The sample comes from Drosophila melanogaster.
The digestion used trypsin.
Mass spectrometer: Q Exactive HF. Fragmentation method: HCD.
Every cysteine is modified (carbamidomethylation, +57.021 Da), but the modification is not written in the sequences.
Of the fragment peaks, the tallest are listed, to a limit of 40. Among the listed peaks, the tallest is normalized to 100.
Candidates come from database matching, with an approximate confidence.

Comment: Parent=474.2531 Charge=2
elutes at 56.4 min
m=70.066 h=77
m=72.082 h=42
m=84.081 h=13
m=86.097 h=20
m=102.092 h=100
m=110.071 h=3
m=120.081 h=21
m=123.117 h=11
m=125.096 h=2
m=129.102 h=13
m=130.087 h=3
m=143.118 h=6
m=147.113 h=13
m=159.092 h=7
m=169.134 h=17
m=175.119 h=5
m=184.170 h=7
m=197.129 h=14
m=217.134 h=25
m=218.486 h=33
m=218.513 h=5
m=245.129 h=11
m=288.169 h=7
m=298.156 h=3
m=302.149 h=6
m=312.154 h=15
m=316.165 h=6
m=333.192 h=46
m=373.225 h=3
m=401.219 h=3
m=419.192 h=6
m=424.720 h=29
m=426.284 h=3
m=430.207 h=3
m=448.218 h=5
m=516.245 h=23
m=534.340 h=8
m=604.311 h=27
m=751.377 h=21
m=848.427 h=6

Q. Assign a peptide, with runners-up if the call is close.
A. VPFGVDWK [very strong]

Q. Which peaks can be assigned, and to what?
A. 70.066 is imm(P), 72.082 is imm(V), 84.081 is imm(K-NH3), 120.081 is imm(F), 129.102 is y1-H2O, 130.087 is y1-NH3, 147.113 is y1, 159.092 is imm(W), 169.134 is a2, 197.129 is b2, 217.134 is internal-PF-CO, 245.129 is internal-PF, 302.149 is internal-PFG, 316.165 is y2-NH3, 333.192 is y2, 373.225 is a4, 401.219 is b4, 419.192 is internal-FGVD, 424.720 is y7++, 430.207 is y3-H2O, 448.218 is y3, 516.245 is internal-PFGVD, 604.311 is y5, 751.377 is y6, 848.427 is y7